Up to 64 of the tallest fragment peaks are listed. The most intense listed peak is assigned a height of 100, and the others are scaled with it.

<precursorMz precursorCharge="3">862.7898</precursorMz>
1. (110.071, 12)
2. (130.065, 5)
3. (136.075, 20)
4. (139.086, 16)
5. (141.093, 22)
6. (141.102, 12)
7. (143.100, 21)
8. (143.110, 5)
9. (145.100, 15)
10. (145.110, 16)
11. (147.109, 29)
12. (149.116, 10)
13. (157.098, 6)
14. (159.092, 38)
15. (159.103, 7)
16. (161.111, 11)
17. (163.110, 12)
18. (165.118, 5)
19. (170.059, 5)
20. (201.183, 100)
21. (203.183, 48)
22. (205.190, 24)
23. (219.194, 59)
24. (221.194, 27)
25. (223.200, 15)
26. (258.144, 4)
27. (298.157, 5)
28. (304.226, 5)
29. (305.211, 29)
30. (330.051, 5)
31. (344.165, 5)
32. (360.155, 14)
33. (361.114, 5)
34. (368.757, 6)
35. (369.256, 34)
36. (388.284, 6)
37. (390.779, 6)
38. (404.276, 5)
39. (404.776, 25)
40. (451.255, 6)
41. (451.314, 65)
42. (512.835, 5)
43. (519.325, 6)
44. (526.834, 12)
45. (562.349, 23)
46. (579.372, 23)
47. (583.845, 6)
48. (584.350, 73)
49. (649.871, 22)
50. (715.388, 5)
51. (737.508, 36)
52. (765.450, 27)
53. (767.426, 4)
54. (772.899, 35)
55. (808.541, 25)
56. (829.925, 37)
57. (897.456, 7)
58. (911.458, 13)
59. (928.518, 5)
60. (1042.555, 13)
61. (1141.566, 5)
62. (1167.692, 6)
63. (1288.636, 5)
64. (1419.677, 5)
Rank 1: (itraq8)-K(itraq8)APFDMMDNYWQK(itraq8) (99%)
Modified residues: an iTRAQ 8-plex tag on the N-terminus, an iTRAQ 8-plex tag on K1 and an iTRAQ 8-plex tag on K13
Molecular formula: C97[13C]21H180N27[15N]3O30S2
Precursor mass error: -2.4 ppm
Share of listed intensity explained: 51%
Bonds covered: 11 of 12
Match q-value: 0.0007
Source protein: Histidine kinase/HSP90-like ATPase domain-containing protein (PCOR1329_LOCUS69504, A0ABN9WQ13)
Protein positions: 364-376
Precursor neutral mass: 2585.348 Da
Order not shown by the fragments: P3-F4
Assignments: 451.314 -> y1 | 579.372 -> y2 | 765.450 -> y3 | 928.518 -> y4 | 1042.555 -> y5 | 1288.636 -> y7 | 1419.677 -> y8 | 737.508 -> b1 | 369.256 -> b1++ | 808.541 -> b2 | 404.776 -> b2++ | 526.834 -> b4++ | 1167.692 -> b5 | 584.350 -> b5++ | 649.871 -> b6++ | 715.388 -> b7++ | 772.899 -> b8++ | 829.925 -> b9++ | 911.458 -> b10++ | 562.349 -> y2-NH3 | 360.155 -> int PFD | 361.114 -> int MDN | 136.075 -> imm Y | 159.092 -> imm W | 305.211 -> cleaved tag

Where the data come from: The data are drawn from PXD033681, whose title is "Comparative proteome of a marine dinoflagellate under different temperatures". Species of origin: Prorocentrum donghaiense. The study asks how temperature changes the proteome of the marine dinoflagellate Prorocentrum donghaiense. Cultures were acclimated semi-continuously at 19, 22, 25 and 28 °C, and two biological replicates per temperature were combined in one iTRAQ 8-plex set that was fractionated before LC-MS/MS. Conditions of this sample: material: cells; medium: K medium in filtered seawater (30 psu); itraq mix: 19, 22, 25 and 28 °C, two biological replicates each. The protease used was trypsin. MS instrument: Q Exactive | fragmentation: HCD.